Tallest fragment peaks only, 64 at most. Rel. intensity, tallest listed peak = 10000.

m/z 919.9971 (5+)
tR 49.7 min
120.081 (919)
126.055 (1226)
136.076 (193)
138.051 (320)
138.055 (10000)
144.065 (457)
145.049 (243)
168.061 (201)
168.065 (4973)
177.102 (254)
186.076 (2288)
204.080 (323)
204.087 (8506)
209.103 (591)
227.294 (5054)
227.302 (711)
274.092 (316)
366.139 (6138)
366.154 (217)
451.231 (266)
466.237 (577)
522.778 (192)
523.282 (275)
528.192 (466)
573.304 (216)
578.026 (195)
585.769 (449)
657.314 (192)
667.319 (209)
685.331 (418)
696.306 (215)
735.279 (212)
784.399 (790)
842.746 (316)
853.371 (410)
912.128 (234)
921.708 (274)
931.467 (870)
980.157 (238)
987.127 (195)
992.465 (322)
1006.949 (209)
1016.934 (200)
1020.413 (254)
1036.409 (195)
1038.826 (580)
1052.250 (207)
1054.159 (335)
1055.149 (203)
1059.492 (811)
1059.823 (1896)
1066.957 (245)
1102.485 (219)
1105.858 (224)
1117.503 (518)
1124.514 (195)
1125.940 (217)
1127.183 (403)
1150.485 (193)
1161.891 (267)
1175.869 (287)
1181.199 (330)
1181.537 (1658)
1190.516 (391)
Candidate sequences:
1. HAELSFVFLTDGVTGN(HexNAc4Hex5)DSLHESAHSM(ox)R - 90%
Theoretical neutral mass: 4594.9539 Da
Intensity explained: 69%
Cleavages seen: 8 of 26
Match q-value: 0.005
Protein match: Collagen alpha-2(VI) chain (COL6A2, P12110)
Protein's organism: Homo sapiens
Measured neutral mass: 4594.949 Da
Ions assigned: 138.055 [HexNAc fragment oxonium], 204.087 [HexNAc oxonium], 366.139 [HexHexNAc oxonium], 168.065 [HexNAc-2H2O oxonium], 186.076 [HexNAc-H2O oxonium], 1059.823 [Y1 3+ isotope], 120.081 [F immonium], 931.467 [b8], 1059.492 [Y1 3+], 784.399 [b7], 209.103 [b2], 466.237 [b8 2+], 528.192 [Hex2HexNAc oxonium], 144.065 [HexNAc fragment oxonium], 585.769 [y10 2+], 685.331 [b6], 1127.183 [Y2 3+], 1181.199 [Y3 3+], 451.231 [b4], 573.304 [b10 2+], 667.319 [b6-H2O], 522.778 [b9 2+]

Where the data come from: Sample from Homo sapiens. The proteins underwent trypsin digestion. Instrument: Orbitrap Exploris 480; fragmentation: HCD.